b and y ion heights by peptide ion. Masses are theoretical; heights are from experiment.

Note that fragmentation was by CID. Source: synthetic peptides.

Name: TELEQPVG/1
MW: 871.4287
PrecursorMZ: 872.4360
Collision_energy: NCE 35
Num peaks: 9
272.160 50 y3
344.182 110 b3
400.219 90 y4
473.224 180 b4
529.262 30 y5
601.283 999 b5
642.346 80 y6
698.336 70 b6
797.404 549 b7

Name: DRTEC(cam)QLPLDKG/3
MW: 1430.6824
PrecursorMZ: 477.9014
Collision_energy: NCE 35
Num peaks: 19
265.153 260 y5(2+)
319.161 20 y3
321.695 30 y6(2+)
331.632 30 b5(2+)
385.724 10 y7(2+)
395.661 150 b6(2+)
432.245 30 y4
452.203 999 b7(2+)
465.739 30 y8(2+)
502.226 20 b4
529.298 899 y5
530.261 210 y9(2+)
557.271 10 b9(2+)
614.785 20 b10(2+)
642.382 60 y6
662.256 10 b5
678.832 40 b11(2+)
790.315 90 b6
903.399 80 b7

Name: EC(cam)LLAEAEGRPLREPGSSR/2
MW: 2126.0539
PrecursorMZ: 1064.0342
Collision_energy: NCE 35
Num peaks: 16
503.257 244 y5
606.334 171 y11(2+)
632.300 49 y6
706.374 195 y13(2+)
812.909 122 b14(2+)
889.946 49 b16(2+)
916.408 49 b8
919.498 49 y17(2+)
933.462 49 b17(2+)
976.978 999 b18(2+)
998.538 97 y9
999.513 268 y18(2+)
1129.531 97 b10
1211.660 97 y11
1495.769 122 b13
1624.811 49 b14

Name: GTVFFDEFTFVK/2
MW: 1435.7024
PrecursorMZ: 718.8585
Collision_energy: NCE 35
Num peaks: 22
246.181 40 y2
258.145 50 b3
393.250 250 y3
405.213 140 b4
494.297 320 y4
516.755 20 y8(2+)
552.282 130 b5
590.290 170 y9(2+)
639.824 430 y10(2+)
641.366 160 y5
667.309 70 b6
690.348 10 y11(2+)
770.408 160 y6
796.351 70 b7
885.435 689 y7
943.420 170 b8
1032.504 999 y8
1044.467 190 b9
1179.572 809 y9
1191.536 80 b10
1278.641 60 y10
1290.604 300 b11

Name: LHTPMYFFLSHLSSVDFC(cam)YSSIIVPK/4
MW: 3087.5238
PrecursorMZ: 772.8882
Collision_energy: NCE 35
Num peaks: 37
244.166 140 y2
343.234 110 y3
453.768 50 y8(2+)
456.318 50 y4
533.784 80 y9(2+)
569.402 60 y5
607.318 50 y10(2+)
625.975 20 b16(3+)
656.434 150 y6
664.831 20 y11(2+)
674.998 130 b17(3+)
687.837 20 b11(2+)
714.366 10 y12(2+)
728.341 220 b18(3+)
743.466 400 y7
744.379 210 b12(2+)
757.882 10 y13(2+)
782.733 40 y20(3+)
787.895 100 b13(2+)
811.706 120 b20(3+)
831.411 90 b14(2+)
840.717 20 b21(3+)
878.412 110 b22(3+)
880.945 509 b15(2+)
890.423 10 b7
906.529 410 y8
938.459 529 b16(2+)
949.129 999 b24(3+)
981.480 30 b25(3+)
1011.993 320 b17(2+)
1037.491 40 b8
1066.560 70 y9
1092.008 240 b18(2+)
1173.596 40 y20(2+)
1317.114 80 b22(2+)
1373.656 60 b23(2+)
1374.666 60 b11

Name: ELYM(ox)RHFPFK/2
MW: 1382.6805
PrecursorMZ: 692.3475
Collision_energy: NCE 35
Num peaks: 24
243.134 23 b2
294.181 80 y2
355.171 11 b5(2+)
391.234 723 y3
406.197 11 b3
416.235 11 y6(2+)
423.700 11 b6(2+)
489.753 34 y7(2+)
497.234 103 b7(2+)
538.302 299 y4
545.761 69 b8(2+)
553.233 23 b4
571.284 218 y8(2+)
619.295 632 b9(2+)
627.826 723 y9(2+)
675.361 804 y5
709.334 57 b5
831.462 46 y6
846.393 230 b6
978.498 34 y7
993.461 999 b7
1090.514 11 b8
1141.561 23 y8
1237.582 57 b9